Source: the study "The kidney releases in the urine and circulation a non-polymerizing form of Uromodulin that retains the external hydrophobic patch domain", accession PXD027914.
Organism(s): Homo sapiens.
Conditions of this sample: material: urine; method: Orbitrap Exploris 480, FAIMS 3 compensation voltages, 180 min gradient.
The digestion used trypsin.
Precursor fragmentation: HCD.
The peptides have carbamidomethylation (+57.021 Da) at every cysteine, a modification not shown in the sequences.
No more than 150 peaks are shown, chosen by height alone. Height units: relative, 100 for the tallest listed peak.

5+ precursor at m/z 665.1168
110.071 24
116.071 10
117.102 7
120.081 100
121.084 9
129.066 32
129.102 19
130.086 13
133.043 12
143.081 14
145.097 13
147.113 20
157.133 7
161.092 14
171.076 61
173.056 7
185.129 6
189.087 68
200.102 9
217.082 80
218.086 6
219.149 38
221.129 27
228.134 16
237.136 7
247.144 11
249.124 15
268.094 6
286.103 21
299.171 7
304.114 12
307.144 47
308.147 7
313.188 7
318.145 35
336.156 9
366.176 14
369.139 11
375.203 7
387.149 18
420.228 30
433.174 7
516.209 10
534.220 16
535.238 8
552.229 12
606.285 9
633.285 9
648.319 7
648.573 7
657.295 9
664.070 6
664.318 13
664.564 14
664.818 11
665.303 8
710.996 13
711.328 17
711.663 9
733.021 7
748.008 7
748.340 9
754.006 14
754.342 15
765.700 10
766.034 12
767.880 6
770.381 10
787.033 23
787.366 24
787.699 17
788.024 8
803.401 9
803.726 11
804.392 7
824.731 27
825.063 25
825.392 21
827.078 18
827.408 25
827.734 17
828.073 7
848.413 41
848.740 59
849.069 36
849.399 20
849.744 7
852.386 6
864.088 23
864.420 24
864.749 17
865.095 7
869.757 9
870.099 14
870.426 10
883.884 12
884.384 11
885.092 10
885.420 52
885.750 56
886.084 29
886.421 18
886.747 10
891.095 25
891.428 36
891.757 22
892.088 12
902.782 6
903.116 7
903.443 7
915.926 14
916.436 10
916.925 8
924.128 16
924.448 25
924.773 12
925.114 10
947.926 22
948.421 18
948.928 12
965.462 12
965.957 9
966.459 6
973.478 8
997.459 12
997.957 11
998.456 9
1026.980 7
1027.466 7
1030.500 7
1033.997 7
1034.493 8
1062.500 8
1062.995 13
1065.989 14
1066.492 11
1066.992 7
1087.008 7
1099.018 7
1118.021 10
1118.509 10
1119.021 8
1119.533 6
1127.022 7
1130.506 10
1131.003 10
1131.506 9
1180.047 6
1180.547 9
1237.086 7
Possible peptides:
* TN(deam)STFVQALVEHVKEECDRLGPGM(ox)ADICK, tentative, 50%
* TN(deam)STFVQALVEHVKEECDRLGP(ox)GMADICK, tentative, 45%
Same sequence; the site is what is uncertain.
Neutral mass: 3320.548 Da
Marked peaks for the first candidate: Imm-H = 110.071, Imm-F = 120.081, Imm-F 13C = 121.084, y1-H2O = 129.102, y1-NH3 = 130.086, Imm-C(cam) = 133.043, y1 = 147.113, internal AL-CO = 157.133, internal AL = 185.129, a2 = 189.087, internal QA = 200.102, b2 = 217.082, b2 13C = 218.086, internal FV-CO = 219.149, internal TF-CO = 221.129, internal VQ = 228.134, internal HV = 237.136, internal FV = 247.144, internal TF = 249.124, b3-H2O = 286.103, internal VQA = 299.171, b3 = 304.114, y2 = 307.144, y2 13C = 308.147, internal QAL = 313.188, internal STF-H2O = 318.145, internal STF = 336.156, internal VEH = 366.176, internal FVQ = 375.203, b4-H2O = 387.149, y3 = 420.228, b5-H2O = 534.220, b5 = 552.229, y5 = 606.285, b6-H2O = 633.285, y18+++ = 710.996, y18+++ 13C = 711.328, y18+++ 13C2 = 711.663, y19+++ = 754.006, y19+++ 13C = 754.342, y20+++ = 787.033, y20+++ 13C = 787.366, y20+++ 13C2 = 787.699, y21+++ = 824.731, y21+++ 13C = 825.063, y21+++ 13C2 = 825.392, y22+++ = 848.413, y22+++ 13C = 848.740, y22+++ 13C2 = 849.069, y22+++ 13C3 = 849.399, y15++ = 883.884, y15++ 13C = 884.384, y23+++ = 891.095, y23+++ 13C = 891.428, y23+++ 13C2 = 891.757, y23+++ 13C3 = 892.088, y16-CH4SO++ = 915.926, y16++ = 947.926, y16++ 13C = 948.421, y16++ 13C2 = 948.928, y17-CH4SO++ = 965.462, y17-CH4SO++ 13C = 965.957, y17-CH4SO++ 13C2 = 966.459, y17++ = 997.459, y17++ 13C = 997.957, y17++ 13C2 = 998.456, y18-CH4SO++ = 1033.997, y18-CH4SO++ 13C = 1034.493, y18++ = 1065.989, y18++ 13C = 1066.492, y18++ 13C2 = 1066.992, y19++ = 1130.506, y19++ 13C = 1131.003, y19++ 13C2 = 1131.506, y20++ = 1180.047, y20++ 13C = 1180.547